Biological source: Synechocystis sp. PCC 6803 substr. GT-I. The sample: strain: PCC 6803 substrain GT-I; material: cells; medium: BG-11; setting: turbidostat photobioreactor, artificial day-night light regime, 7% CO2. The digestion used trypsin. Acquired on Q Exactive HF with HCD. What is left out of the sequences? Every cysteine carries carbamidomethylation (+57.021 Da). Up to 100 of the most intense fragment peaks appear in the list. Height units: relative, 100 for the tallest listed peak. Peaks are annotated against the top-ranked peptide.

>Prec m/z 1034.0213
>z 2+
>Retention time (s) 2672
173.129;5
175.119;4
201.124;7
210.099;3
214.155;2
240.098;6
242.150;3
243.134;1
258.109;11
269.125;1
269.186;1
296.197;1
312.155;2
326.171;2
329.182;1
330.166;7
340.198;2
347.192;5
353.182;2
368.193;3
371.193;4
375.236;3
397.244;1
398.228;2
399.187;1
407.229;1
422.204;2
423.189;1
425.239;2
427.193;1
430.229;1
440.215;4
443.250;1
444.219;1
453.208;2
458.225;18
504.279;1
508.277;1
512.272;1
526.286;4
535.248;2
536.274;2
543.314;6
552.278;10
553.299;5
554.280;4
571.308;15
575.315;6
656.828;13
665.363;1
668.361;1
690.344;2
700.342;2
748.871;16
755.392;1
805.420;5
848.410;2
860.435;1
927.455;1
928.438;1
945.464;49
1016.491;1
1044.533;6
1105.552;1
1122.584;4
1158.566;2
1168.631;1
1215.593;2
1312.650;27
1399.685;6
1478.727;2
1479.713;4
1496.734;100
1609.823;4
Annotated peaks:
175.119: y1
375.236: y3
504.279: y4
575.315: y5
690.344: y6
848.410: y8
945.464: y9
1044.533: y10
1158.566: y11
1215.593: y12
1312.650: y13
656.828: y13++
1399.685: y14
700.342: y14++
1496.734: y15
748.871: y15++
1609.823: y16
805.420: y16++
201.124: b2
330.166: b3
458.225: b4
571.308: b5
668.361: b6
755.392: b7
1122.584: b11
927.455: y9-H2O
928.438: y9-NH3
1478.727: y15-H2O
1479.713: y15-NH3
860.435: y17-H2O++
312.155: b3-H2O
440.215: b4-H2O
553.299: b5-H2O
554.280: b5-NH3
1105.552: b11-NH3
173.129: a2
430.229: a4
543.314: a5
214.155: internal QL-CO
240.098: internal EQ-H2O
242.150: internal QL
243.134: internal LE
258.109: internal EQ
269.125: internal PGN
353.182: internal LEQ-H2O
368.193: internal PGNV
371.193: internal LEQ
453.208: internal PSPGN
552.278: internal PSPGNV
Likeliest peptide: SLEQLPSPGNVPGTDAESLR
Chance of being right: 0.99
PTMs: none | Formula: C87H143N25O33 | Error: +0.0 ppm | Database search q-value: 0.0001 | Protein match: Ferredoxin-dependent glutamate synthase 1 (gltB, P55037) | Location: 470-489 | Measured neutral mass: 2066.028 Da